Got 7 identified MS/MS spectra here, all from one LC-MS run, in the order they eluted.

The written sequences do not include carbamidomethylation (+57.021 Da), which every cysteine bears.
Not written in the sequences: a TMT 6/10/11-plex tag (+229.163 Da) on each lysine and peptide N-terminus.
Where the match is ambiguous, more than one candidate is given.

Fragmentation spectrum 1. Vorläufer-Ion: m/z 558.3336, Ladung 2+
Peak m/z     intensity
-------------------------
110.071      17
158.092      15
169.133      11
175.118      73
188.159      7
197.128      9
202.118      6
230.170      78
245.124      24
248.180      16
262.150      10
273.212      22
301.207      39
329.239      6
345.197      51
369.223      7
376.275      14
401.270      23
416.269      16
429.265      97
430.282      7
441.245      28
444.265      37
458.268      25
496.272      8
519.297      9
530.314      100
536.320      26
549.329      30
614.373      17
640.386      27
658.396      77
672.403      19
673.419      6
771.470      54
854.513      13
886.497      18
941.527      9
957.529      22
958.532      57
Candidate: DVLTPVSR
Estimated confidence: confident
PTMs: only the fixed ones; Precursor mass error: -2.0 ppm; Residues the ladder does not order: L3-T4, P5-V6
What each peak is: 175.118 y1 | 262.150 y2 | 458.268 y4 | 672.403 y6 | 771.470 y7 | 345.197 b1 | 444.265 b2 | 658.396 b4 | 854.513 b6 | 158.092 y1-NH3 | 245.124 y2-NH3 | 441.245 y4-NH3 | 640.386 b4-H2O | 416.269 a2 | 549.329 p-H2O(2+) | 169.133 int. PV-CO | 197.128 int. PV | 230.170 tag ion

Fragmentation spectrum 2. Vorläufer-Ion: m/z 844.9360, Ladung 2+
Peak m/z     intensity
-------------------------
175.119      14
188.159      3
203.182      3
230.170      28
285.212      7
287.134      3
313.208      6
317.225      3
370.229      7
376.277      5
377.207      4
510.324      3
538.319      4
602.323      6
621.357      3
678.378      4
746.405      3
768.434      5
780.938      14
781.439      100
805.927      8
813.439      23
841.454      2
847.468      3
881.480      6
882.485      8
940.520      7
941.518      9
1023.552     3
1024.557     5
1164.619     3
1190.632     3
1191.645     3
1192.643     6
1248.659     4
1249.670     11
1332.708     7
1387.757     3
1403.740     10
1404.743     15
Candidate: M[+15.9949]GPAM[+15.9949]GPALGAGIER
Estimated confidence: probable
PTMs: oxidation on M1 and oxidation on M5; Precursor mass error: -0.8 ppm; Residues the ladder does not order: G2-A4, G6-E14
What each peak is: 175.119 y1 | 940.520 y10 | 377.207 b1 | 602.323 b4 | 287.134 y2-NH3 | 768.434 y8-H2O | 1023.552 y11-CH4SO | 1191.645 y13-CH4SO | 370.229 b2-CH4SO | 538.319 b4-CH4SO | 230.170 tag ion

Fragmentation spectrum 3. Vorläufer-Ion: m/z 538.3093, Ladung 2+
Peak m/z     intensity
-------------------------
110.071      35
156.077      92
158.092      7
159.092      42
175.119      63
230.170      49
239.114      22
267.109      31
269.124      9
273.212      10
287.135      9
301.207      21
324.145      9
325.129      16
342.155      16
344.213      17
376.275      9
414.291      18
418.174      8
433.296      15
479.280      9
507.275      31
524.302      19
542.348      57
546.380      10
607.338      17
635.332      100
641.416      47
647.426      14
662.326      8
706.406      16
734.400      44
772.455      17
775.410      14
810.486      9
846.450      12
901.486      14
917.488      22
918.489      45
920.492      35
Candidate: ALQVMER
Estimated confidence: confident
PTMs: only the fixed ones; Precursor mass error: -1.7 ppm; Residues the ladder does not order: none
What each peak is: 175.119 y1 | 662.326 y5 | 775.410 y6 | 301.207 b1 | 414.291 b2 | 542.348 b3 | 641.416 b4 | 772.455 b5 | 901.486 b6 | 158.092 y1-NH3 | 287.135 y2-NH3 | 418.174 y3-NH3 | 273.212 a1 | 230.170 tag ion

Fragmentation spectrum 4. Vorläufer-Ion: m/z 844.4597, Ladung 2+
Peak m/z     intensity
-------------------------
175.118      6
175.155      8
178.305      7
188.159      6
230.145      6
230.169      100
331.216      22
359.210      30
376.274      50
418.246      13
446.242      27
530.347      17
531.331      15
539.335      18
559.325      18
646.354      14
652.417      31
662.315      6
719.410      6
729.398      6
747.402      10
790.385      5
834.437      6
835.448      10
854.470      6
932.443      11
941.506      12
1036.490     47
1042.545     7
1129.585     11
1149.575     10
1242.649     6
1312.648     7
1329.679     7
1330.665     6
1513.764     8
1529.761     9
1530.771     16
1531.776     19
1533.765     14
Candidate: ESLSTSSDLYK
Estimated confidence: confident
PTMs: only the fixed ones; Precursor mass error: -2.0 ppm; Residues the ladder does not order: S7-D8
What each peak is: 376.274 y1 | 539.335 y2 | 652.417 y3 | 854.470 y5 | 941.506 y6 | 1042.545 y7 | 1129.585 y8 | 359.210 b1 | 446.242 b2 | 559.325 b3 | 646.354 b4 | 747.402 b5 | 834.437 b6 | 1036.490 b8 | 1149.575 b9 | 1312.648 b10 | 729.398 b5-H2O | 331.216 a1 | 418.246 a2 | 531.331 a3 | 719.410 a5 | 835.448 p-H2O(2+) | 230.169 tag ion

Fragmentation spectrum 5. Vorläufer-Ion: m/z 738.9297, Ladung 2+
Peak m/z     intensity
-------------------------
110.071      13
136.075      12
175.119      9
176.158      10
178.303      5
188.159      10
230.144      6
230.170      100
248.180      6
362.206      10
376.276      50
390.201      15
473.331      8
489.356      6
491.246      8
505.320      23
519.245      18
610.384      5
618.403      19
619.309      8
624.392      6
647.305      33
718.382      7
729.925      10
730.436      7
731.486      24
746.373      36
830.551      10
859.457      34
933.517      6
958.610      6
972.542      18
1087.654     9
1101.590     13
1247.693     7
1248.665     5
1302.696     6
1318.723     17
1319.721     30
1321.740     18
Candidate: CEQVLIEK
Estimated confidence: confident
PTMs: only the fixed ones; Precursor mass error: +1.7 ppm; Residues the ladder does not order: none
What each peak is: 376.276 y1 | 505.320 y2 | 618.403 y3 | 731.486 y4 | 830.551 y5 | 958.610 y6 | 1087.654 y7 | 390.201 b1 | 519.245 b2 | 647.305 b3 | 746.373 b4 | 859.457 b5 | 972.542 b6 | 1101.590 b7 | 362.206 a1 | 491.246 a2 | 619.309 a3 | 718.382 a4 | 729.925 p-H2O(2+) | 230.170 tag ion

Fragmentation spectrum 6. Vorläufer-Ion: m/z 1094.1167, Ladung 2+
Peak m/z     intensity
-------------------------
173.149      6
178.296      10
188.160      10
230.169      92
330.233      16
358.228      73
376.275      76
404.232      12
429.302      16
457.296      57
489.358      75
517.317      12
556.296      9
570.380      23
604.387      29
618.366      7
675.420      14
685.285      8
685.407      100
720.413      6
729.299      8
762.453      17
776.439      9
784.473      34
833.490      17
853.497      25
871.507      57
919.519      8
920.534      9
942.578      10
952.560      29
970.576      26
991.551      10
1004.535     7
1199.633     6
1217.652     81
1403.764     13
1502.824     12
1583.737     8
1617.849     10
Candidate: QVIDVSVPESAASADLK
Estimated confidence: confident
PTMs: only the fixed ones; Precursor mass error: -0.5 ppm; Residues the ladder does not order: P8-E9, S10-A11
What each peak is: 376.275 y1 | 489.358 y2 | 604.387 y3 | 675.420 y4 | 762.453 y5 | 833.490 y6 | 991.551 y8 | 1217.652 y10 | 1403.764 y12 | 1502.824 y13 | 1617.849 y14 | 358.228 b1 | 457.296 b2 | 570.380 b3 | 685.407 b4 | 784.473 b5 | 871.507 b6 | 970.576 b7 | 1199.633 y10-H2O | 853.497 b6-H2O | 952.560 b7-H2O | 330.233 a1 | 429.302 a2 | 942.578 a7 | 230.169 tag ion

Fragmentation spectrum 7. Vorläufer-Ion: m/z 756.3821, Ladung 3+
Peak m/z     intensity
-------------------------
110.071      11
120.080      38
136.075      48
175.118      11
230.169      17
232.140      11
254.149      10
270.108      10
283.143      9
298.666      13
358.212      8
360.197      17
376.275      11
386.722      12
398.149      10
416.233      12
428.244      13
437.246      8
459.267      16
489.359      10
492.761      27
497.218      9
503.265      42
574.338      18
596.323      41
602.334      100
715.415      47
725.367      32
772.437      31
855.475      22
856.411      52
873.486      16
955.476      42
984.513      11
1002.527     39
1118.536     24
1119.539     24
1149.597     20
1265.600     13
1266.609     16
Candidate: DASVIGTEFYVMEHVQGR
Estimated confidence: confident
PTMs: only the fixed ones; Precursor mass error: -0.5 ppm; Residues the ladder does not order: D1-A2
What each peak is: 175.118 y1 | 232.140 y2 | 360.197 y3 | 459.267 y4 | 596.323 y5 | 298.666 y5(2+) | 725.367 y6 | 856.411 y7 | 955.476 y8 | 1118.536 y9 | 1265.600 y10 | 416.233 b2 | 503.265 b3 | 602.334 b4 | 715.415 b5 | 772.437 b6 | 873.486 b7 | 1002.527 b8 | 1149.597 b9 | 855.475 b7-H2O | 984.513 b8-H2O | 574.338 a4 | 398.149 int. MEH | 497.218 int. VMEH | 110.071 imm H | 120.080 imm F | 136.075 imm Y | 230.169 tag ion | 1119.539 y9+i | 1266.609 y10+i

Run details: The study covers Homo sapiens and Mus musculus. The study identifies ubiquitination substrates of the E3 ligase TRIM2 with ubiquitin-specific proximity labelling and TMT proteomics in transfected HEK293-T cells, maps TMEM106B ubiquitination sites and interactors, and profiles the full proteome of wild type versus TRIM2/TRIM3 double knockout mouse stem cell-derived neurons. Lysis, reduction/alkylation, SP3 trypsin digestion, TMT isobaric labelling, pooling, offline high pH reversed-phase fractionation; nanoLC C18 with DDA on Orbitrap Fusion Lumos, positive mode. Enzymatic digestion was performed using trypsin. MS/MS fragmentation: HCD.